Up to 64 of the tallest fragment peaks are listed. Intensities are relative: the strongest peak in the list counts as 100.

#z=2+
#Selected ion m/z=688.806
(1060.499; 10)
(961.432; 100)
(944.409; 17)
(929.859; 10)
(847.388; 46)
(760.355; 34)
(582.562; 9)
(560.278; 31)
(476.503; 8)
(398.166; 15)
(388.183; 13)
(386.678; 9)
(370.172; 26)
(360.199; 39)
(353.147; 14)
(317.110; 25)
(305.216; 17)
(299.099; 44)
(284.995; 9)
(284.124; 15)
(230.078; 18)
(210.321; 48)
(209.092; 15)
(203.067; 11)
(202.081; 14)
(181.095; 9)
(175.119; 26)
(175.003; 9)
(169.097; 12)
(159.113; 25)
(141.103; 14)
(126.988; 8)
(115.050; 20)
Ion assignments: 175.119 -> y1; 360.199 -> y3; 560.278 -> y5; 760.355 -> y7; 847.388 -> y8; 961.432 -> y9; 1060.499 -> y10; 115.050 -> b2; 230.078 -> b3; 317.110 -> b4; 944.409 -> y9-NH3; 299.099 -> b4-H2O; 398.166 -> b5-H2O; 202.081 -> a3; 203.067 -> internal DS; 388.183 -> internal SVNS
Proposed peptides:
#1 GGDSVNSAEAEGQR | 99%
Modifications: none
Formula: C52H85N19O25
Theoretical neutral mass: 1375.5964 Da
Cleavages seen: 9 of 13
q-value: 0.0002
From protein: Chaperone protein ClpB (clpB1, Q0K9H5)
Location: 144-157
Organism: Cupriavidus necator
Residues whose order the peaks leave open: A8-E9, A10-E11, G12-Q13

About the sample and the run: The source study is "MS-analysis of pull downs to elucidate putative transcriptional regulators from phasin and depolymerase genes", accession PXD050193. Sample: Cupriavidus necator H16. Protease for the digest: trypsin. The peptides were measured on Q Exactive HF. Multiply charged fragments may be listed at their singly charged m/z, since the data were charge-deconvoluted.